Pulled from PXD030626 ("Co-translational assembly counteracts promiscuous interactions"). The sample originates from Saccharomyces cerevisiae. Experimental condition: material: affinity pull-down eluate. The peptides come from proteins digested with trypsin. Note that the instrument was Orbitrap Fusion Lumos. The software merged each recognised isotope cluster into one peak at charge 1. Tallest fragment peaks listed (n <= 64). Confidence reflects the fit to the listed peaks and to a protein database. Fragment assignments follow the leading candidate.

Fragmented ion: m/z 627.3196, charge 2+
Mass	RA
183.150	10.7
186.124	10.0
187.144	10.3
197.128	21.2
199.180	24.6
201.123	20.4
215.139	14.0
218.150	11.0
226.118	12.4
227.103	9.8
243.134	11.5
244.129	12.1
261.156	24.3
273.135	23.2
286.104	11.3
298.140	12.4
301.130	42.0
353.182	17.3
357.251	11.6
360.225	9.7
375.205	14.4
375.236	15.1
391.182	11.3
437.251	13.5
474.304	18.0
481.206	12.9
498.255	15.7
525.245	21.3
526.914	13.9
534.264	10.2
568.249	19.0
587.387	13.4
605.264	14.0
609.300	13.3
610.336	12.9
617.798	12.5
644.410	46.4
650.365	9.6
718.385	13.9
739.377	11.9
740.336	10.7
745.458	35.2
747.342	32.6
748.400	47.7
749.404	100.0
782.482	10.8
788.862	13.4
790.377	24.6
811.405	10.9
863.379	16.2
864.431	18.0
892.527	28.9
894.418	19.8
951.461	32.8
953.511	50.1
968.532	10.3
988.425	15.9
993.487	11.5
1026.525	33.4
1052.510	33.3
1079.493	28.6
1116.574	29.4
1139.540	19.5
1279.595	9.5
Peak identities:
244.129	y2-NH3
261.156	y2
273.135	a2
301.130	b2
360.225	y3
747.342	b6
894.418	b7
953.511	y8
993.487	b8
1116.574	y9
Sequence: HYGFLEFVNK (0.99)
Modified residues: none
Precursor mass error: +0.5 ppm
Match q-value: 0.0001
Measured neutral mass: 1252.625 Da